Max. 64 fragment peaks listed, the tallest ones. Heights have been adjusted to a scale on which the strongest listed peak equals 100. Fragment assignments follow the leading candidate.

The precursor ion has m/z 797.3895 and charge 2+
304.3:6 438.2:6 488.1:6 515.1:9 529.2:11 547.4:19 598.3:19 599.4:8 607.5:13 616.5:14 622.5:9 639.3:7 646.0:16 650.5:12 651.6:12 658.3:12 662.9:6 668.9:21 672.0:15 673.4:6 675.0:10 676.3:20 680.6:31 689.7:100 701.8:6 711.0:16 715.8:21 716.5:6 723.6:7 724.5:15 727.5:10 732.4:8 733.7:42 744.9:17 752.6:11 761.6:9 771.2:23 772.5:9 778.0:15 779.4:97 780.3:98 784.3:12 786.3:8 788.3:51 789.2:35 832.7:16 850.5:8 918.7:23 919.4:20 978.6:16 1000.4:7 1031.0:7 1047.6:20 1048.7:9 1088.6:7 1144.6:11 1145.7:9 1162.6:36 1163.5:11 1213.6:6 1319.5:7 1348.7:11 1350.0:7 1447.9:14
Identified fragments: 304.3 (b3), 529.2 (b5-H2O), 547.4 (b5), 598.3 (y5-H2O), 599.4 (y5-H2O+i), 616.5 (y5), 646.0 (y11(2+)), 658.3 (b6-H2O), 675.0 (b12(2+)), 676.3 (b6), 680.6 (y12-H2O(2+)), 689.7 (y12(2+)), 724.5 (b13(2+)), 727.5 (y6-NH3), 788.3 (p-H2O(2+)), 850.5 (b8), 918.7 (y8), 978.6 (b9), 1047.6 (y9), 1048.7 (y9+i), 1088.6 (b10-H2O), 1162.6 (y10), 1163.5 (y10+i), 1348.7 (b12), 1447.9 (b13)
Assignment: SESKDESSKQNQVK (confident, 99%)
PTMs: none
Elemental formula: C63H108N20O28
Calculated mass: 1592.7642 Da
Bond coverage: 9 of 13
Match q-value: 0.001
Protein's organism: Magallana gigas
Order not fixed by the main ion series: S1-E2, Q10-Q12

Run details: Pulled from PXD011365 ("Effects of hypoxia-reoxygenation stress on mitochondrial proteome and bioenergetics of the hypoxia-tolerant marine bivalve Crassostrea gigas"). Species: Magallana gigas. The proteins were cleaved with trypsin. Fragmentation type: CID. Fragment tolerance: 0.5 m/z.